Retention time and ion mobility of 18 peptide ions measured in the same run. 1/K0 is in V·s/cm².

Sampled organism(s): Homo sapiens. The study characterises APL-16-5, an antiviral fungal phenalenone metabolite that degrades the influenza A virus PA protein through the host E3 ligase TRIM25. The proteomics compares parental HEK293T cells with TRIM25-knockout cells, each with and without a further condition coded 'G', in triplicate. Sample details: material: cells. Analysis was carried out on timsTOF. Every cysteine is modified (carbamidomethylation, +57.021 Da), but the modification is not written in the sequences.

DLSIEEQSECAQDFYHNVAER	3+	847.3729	55.9	1.009
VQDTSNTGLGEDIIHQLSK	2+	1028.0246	56.0	1.197
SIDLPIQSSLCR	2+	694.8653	54.4	0.987
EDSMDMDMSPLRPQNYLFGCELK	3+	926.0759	74.7	1.024
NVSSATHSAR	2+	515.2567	2.1	0.862
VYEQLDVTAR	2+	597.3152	28.8	0.929
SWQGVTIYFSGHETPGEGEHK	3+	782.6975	47.4	1.001
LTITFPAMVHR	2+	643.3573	56.6	1.010
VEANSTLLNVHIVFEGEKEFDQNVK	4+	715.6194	66.3	0.972
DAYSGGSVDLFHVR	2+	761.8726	35.8	1.083
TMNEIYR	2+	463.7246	17.3	0.814
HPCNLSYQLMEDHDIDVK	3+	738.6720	41.4	0.981
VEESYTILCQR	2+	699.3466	36.4	0.989
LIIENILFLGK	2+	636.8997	84.3	0.965
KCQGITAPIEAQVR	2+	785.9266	28.1	1.047
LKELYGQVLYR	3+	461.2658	37.4	0.798
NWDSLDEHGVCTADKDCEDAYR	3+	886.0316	31.7	0.997
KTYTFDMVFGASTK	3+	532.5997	51.9	0.827